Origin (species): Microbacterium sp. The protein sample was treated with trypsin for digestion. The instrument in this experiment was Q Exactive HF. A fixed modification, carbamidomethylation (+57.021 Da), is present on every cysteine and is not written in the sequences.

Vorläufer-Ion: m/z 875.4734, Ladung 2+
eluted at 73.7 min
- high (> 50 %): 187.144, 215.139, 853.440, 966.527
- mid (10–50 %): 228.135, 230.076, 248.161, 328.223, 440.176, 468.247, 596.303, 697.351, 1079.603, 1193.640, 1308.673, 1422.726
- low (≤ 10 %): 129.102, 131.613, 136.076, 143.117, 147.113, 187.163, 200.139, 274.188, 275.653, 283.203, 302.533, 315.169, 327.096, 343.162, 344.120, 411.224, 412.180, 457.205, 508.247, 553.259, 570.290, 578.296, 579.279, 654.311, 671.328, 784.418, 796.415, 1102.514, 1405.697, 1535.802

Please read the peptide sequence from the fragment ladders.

The precursor ion at m/z 875.4734 carries charge 2+, so its neutral mass is 1748.932 Da.

Stepping through the y ions from the C-terminus, beginning from water plus a proton (19.018):
y1 147.113: +128.095 = K
y2 248.161: +101.048 = T
y3 411.224: +163.063 = Y
y4 468.247: +57.023 = G
y5 596.303: +128.056 = Q
y6 697.351: +101.048 = T
y7 796.415: +99.064 = V
y8 853.440: +57.025 = G
y9 966.527: +113.087 = L/I
y10 1079.603: +113.076 = L/I
y11 1193.640: +114.037 = N
y12 1308.673: +115.033 = perhaps D
y13 1422.726: +114.053 = N
y14 1535.802: +113.076 = L/I
How far from the last y ion to MH+? 214.14 = a gap (could be L/I + T, in either order)

b series, reading in from the N-terminus, initial value a proton (1.007):
b2 215.139: +214.132 = a gap (could be L/I + T, in either order)
b3 328.223: +113.084 = L/I
b? 671.328: +343.105 = an unassigned stretch
b? 784.418: +113.090 = L/I

Result: [214.132]LN[115.033]NLLGVTQGYTK, incomplete where a mass is shown. L is written for L/I.

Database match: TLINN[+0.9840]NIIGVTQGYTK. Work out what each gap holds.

The gap of 214.132 is TL, calculated 214.132.
The gap of 115.033 is N[+0.9840], calculated 115.027.
Peptide mass: 1748.931 Da (calculated).

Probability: 0.90
Peak assignments: 215.139: b_2, 187.144: a_2, 853.440: y_8, 966.527: y_9, 697.351: y_6, 1422.726: y_13, 1308.673: y_12, 1079.603: y_10, 468.247: y_4, 1193.640: y_11, 248.161: y_2, 228.135: int(IN), 328.223: b_3, 596.303: y_5, 230.076: int(NN[+0.9840]), 1405.697: y_13-NH3, 457.205: int(INN[+0.9840]N), 1535.802: y_14, 129.102: y_1-H2O, 344.120: int(NN[+0.9840]N), 343.162: int(INN[+0.9840]), 411.224: y_3, 784.418: b_7, 200.139: int(IN-CO), 796.415: y_7, 147.113: y_1, 654.311: b_6-NH3, 579.279: y_5-NH3, 136.076: immonium Y, 578.296: y_5-H2O, 671.328: b_6